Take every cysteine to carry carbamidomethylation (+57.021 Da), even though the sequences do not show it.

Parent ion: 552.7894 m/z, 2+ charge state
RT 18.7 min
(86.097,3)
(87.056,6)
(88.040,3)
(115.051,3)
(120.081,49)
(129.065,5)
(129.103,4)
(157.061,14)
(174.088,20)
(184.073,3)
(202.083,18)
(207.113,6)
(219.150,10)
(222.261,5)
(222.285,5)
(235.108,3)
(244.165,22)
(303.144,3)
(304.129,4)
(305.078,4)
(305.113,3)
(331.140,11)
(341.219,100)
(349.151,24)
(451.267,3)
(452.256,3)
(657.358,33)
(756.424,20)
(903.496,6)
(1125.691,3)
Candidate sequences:
1) NSFVSTQPPK - very high, 99%
Mass error: +2.8 ppm; Explained intensity: 83%; Backbone bonds with an ion: 5 of 9; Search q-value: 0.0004; Protein: Vacuolar aminopeptidase 1 (SMACR_04402, A0A8S8ZKZ4); Observed mass: 1103.564 Da
Peak annotations: a1+ 87.056; F immonium 120.081; y1-H2O+ 129.103; a2+ 174.088; b2-H2O+ 184.073; b2+ 202.083; int SF-CO 207.113; int SF 235.108; y2+ 244.165; b3-H2O+ 331.140; y3+ 341.219; b3+ 349.151; y4-H2O+ 451.267; y8++ 452.256; y6+ 657.358; y7+ 756.424; y8+ 903.496

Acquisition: Sampled organism(s): Sordaria macrospora. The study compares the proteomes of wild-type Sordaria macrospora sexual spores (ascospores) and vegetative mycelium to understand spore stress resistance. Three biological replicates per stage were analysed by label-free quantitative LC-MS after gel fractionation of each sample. Sample details: genotype: wild type; medium: SWG medium. enzyme=trypsin. Mass spectrometer: Q Exactive HF. Fragmentation method: HCD.